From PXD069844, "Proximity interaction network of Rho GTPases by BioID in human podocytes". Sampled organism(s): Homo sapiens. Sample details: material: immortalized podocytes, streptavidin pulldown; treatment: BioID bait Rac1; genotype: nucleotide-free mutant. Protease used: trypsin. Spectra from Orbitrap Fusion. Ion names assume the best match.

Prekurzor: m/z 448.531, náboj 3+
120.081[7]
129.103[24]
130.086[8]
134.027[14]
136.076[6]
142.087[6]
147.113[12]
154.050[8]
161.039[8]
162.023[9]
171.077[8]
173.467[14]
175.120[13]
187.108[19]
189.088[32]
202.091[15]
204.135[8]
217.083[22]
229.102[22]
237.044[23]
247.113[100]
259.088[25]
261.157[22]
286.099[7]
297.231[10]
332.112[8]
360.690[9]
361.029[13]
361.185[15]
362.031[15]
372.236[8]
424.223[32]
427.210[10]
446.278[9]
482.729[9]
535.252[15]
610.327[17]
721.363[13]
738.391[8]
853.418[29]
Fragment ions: y1 (147.113) | y2 (204.135) | y3 (261.157) | y4 (424.223) | y5 (610.327) | y6 (738.391) | y7 (853.418) | y7++ (427.210) | y9++ (535.252) | y1-H2O (129.103) | y1-NH3 (130.086) | y2-NH3 (187.108) | y6-NH3 (721.363) | y6-NH3++ (361.185) | y8-H2O++ (482.729) | a1 (134.027) | a2 (247.113) | SE-CO internal (189.088) | SE internal (217.083) | SED internal (332.112) | immonium Y (136.076)
Candidates, best first: {"C[Carboxymethyl]ISEDQK[Carboxymethyl]YGGK": "75%"}
Neutral mass: 1342.571 Da